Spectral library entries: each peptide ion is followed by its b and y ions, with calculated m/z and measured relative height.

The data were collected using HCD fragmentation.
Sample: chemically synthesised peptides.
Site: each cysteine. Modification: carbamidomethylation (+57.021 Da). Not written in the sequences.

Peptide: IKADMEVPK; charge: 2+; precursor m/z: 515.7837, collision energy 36
147.113	12	y1
242.186	7	b2
244.166	100	y2
313.223	3	b3
343.234	11	y3
428.250	2	b4
459.242	18	y8(2+)
472.277	2	y4
603.317	7	y5
688.333	3	b6
718.344	8	y6
787.402	3	b7
789.381	32	y7
917.476	6	y8

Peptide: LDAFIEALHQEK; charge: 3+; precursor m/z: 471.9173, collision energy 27
147.113	9	y1
229.118	88	b2
271.140	4	y4(2+)
276.155	6	y2
300.155	18	b3
327.682	3	y5(2+)
363.201	8	y6(2+)
404.214	16	y3
427.722	16	y7(2+)
447.224	10	b4
484.264	70	y8(2+)
541.273	48	y4
557.798	60	y9(2+)
593.317	87	y10(2+)
650.830	88	y11(2+)
654.357	30	y5
689.350	1	b6
725.394	63	y6
760.388	2	b7
854.437	100	y7
967.521	50	y8
1114.589	5	y9

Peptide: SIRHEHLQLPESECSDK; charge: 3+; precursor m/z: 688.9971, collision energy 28
147.113	4	y1
262.140	2	y2
349.172	3	y3
357.224	3	b3
380.696	24	b6(2+)
437.238	26	b7(2+)
476.190	22	y8(2+)
494.283	2	b4
501.267	100	b8(2+)
509.202	5	y4
532.732	5	y9(2+)
557.809	77	b9(2+)
623.326	7	b5
653.303	3	y11(2+)
670.857	5	b11(2+)
721.833	4	y12(2+)
725.277	9	y6
760.385	13	b6
778.894	2	b13(2+)
854.320	5	y7
854.883	1	y14(2+)
858.910	2	b14(2+)
873.469	6	b7
951.372	87	y8
959.939	7	b16(2+)
1001.528	3	b8
1064.456	19	y9
1114.612	8	b9
1192.515	8	y10
1305.599	2	y11

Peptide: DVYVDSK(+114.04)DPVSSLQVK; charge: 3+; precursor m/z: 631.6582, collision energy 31
147.113	16	y1
215.103	45	b2
246.181	12	y2
374.240	10	y3
378.166	39	b3
429.258	14	y8(2+)
477.234	6	b4
487.324	5	y4
574.356	14	y5
607.841	5	y10(2+)
651.357	17	y11(2+)
661.388	100	y6
708.870	19	y12(2+)
758.404	20	y13(2+)
760.456	14	y7
839.936	24	y14(2+)
857.509	92	y8
972.536	45	y9
1036.458	7	b8
1214.674	3	y10
1416.733	7	y12

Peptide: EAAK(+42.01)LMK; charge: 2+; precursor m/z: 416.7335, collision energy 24
147.113	64	y1
201.087	6	b2
278.153	67	y2
281.175	8	y4(2+)
316.694	41	y5(2+)
352.212	9	y6(2+)
391.237	100	y3
561.343	44	y4
632.380	63	y5
703.417	8	y6

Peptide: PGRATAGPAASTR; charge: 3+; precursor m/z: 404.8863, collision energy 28
155.081	12	b2
175.119	21	y1
242.137	4	b5(2+)
276.167	6	y2
277.656	2	b6(2+)
301.666	31	y6(2+)
306.167	7	b7(2+)
311.183	6	b3
330.177	1	y7(2+)
354.693	10	b8(2+)
363.199	37	y3
382.220	3	b4
390.212	4	b9(2+)
416.220	5	y9(2+)
434.236	92	y4
483.267	9	b5
505.273	97	y5
554.305	12	b6
558.299	4	y12(2+)
602.326	19	y6
611.326	100	b7
659.347	8	y7
730.384	2	y8
779.416	3	b9

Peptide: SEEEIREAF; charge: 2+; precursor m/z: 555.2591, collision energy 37
166.086	32	y1
217.082	58	b2
237.123	3	y2
346.124	9	b3
372.680	1	b6(2+)
472.720	2	b8(2+)
475.167	3	b4
522.267	28	y4
635.351	57	y5
744.352	6	b6
764.394	48	y6
873.395	9	b7
893.436	100	y7
944.432	5	b8
1022.479	4	y8